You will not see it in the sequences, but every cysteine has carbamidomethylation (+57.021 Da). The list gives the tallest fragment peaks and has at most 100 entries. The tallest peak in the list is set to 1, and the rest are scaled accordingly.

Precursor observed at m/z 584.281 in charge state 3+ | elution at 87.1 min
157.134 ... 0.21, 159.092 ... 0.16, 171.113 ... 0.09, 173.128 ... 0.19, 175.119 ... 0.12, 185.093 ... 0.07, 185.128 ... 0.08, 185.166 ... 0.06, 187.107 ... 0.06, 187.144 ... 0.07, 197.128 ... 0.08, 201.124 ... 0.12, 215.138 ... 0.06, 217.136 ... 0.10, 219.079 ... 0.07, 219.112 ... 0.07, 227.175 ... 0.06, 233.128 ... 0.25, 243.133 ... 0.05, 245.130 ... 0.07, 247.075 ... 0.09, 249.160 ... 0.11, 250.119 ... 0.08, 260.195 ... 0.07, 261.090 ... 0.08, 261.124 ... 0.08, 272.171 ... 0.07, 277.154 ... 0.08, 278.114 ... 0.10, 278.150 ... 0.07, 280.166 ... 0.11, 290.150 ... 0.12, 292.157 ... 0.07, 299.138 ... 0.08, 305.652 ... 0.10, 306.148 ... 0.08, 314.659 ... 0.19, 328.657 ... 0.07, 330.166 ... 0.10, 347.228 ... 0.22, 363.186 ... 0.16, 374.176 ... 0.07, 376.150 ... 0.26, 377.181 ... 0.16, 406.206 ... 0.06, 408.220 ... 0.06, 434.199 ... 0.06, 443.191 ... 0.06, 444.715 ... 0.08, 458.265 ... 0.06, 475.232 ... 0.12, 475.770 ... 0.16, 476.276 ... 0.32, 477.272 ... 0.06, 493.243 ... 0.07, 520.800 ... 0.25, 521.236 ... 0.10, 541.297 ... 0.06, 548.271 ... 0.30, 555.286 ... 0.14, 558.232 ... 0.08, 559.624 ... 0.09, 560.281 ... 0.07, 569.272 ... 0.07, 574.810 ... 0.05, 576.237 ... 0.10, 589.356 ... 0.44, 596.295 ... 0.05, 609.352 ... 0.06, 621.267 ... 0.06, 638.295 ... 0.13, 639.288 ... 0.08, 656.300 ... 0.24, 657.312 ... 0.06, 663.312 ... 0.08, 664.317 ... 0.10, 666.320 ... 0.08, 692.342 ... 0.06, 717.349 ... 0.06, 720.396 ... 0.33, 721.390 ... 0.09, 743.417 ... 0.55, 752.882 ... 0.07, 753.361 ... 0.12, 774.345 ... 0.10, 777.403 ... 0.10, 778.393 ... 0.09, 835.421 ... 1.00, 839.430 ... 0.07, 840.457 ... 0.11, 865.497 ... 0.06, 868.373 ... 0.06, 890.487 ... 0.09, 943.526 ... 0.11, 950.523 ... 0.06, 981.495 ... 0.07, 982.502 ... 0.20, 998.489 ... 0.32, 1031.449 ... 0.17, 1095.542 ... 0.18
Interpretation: YKNYSPYDMLESIK
Posterior probability: 0.99
Mods: none
Chemical formula: C80H119N17O25S
Monoisotopic mass: 1749.8284 Da
Matched intensity: 39%
Bonds covered: 10 of 13
Protein's organism: Cricetulus griseus
Measured neutral mass: 1749.821 Da
Order taken from the database: Y1-N3, I13-K14
Assignments: y2 260.195, b5^2 328.657, int. LES 330.166, y3 347.228, int. MLE 374.176, int. PYD 376.150, b6^2 377.181, b3 406.206, y4-H2O 458.265, y4 476.276, int. KNYS 493.243, y9^2 548.271, b4 569.272, y5 589.356, b10^2 638.295, b5-NH3 639.288, b5 656.300, y11-H2O^2 664.317, y6 720.396, b6 753.361, y7 835.421, y8 998.489, b8 1031.449, y9 1095.542

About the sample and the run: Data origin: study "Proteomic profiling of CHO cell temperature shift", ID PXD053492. Species sampled: Cricetulus griseus. Experimental condition: strain: CHO-K1 (monoclonal antibody producing); material: cells; medium: SFM-II; treatment: 37 °C (no shift). The proteins underwent trypsin digestion. Fragment spectra were generated by HCD and measured on Orbitrap Eclipse.